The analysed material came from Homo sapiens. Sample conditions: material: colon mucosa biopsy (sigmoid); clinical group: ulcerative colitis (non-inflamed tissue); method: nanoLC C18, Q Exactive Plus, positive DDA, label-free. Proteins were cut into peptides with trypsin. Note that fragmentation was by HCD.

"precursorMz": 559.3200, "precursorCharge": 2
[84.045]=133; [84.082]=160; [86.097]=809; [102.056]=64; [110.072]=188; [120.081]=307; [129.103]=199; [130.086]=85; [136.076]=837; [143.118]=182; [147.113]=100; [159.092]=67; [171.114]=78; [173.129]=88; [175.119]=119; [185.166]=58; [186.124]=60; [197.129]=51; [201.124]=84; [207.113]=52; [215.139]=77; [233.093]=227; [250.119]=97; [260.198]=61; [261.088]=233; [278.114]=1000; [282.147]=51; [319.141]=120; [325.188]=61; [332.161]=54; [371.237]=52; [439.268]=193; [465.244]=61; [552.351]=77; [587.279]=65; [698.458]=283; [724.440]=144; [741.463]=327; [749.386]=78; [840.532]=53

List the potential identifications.
- YNVPLN(deam)RLK (fairly confident)

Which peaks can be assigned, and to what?
ion	m/z
immonium K-NH3	84.082
immonium L/I	86.097
y1-H2O	129.103
y1-NH3	130.086
immonium Y	136.076
y1	147.113
internal VP	197.129
a2	250.119
y2	260.198
b2-NH3	261.088
b2	278.114
y6++	371.237
y6-NH3	724.440
y6	741.463
y7	840.532

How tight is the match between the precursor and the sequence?
Against the calculated m/z of 559.3218, the error is -3.3 ppm.

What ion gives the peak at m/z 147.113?
What appears at m/z 147.113 is y1, namely the last residue (K), charge 1+.

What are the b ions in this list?
b2.